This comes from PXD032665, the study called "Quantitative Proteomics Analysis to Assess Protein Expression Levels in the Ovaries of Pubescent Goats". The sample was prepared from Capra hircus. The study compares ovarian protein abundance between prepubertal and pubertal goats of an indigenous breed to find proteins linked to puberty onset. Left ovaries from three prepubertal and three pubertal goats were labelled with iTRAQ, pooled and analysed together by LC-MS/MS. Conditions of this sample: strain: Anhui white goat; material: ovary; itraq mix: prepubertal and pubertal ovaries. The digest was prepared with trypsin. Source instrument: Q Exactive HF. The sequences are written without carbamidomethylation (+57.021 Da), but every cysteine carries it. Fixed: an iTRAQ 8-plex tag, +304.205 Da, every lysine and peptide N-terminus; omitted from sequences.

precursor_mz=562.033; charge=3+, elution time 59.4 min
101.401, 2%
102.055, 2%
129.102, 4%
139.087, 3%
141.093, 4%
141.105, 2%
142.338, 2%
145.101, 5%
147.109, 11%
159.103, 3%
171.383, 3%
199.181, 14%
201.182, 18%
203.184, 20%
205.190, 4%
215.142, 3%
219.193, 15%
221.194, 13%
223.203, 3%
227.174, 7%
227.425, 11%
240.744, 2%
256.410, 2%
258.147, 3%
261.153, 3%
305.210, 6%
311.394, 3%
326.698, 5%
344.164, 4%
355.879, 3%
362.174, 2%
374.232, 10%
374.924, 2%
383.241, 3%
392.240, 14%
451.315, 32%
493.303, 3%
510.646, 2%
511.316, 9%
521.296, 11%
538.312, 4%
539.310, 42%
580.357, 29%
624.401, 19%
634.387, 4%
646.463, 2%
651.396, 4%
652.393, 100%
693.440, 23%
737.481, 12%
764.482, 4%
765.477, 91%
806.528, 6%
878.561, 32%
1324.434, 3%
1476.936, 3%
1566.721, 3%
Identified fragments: 451.315 [y1], 580.357 [y2], 693.440 [y3], 806.528 [y4], 392.240 [b1], 539.310 [b2], 652.393 [b3], 765.477 [b4], 878.561 [b5], 521.296 [b2-H2O], 634.387 [b3-H2O], 511.316 [a2], 624.401 [a3], 737.481 [a4], 199.181 [internal LL-CO], 227.174 [internal LL], 102.055 [Imm-E], 305.210 [whole tag]
Top hit: SFLLLILEK (confidence 99%)
Modifications: only the fixed ones
Monoisotopic mass: 1683.0796 Da
Bond coverage: 8 of 8
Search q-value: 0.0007
Source protein: Thyroxine-binding globulin (SERPINA7, A0A452EC15)
Residues: 410-418
Species: Capra hircus
Precursor neutral mass: 1683.077 Da
Residues the ladder does not order: none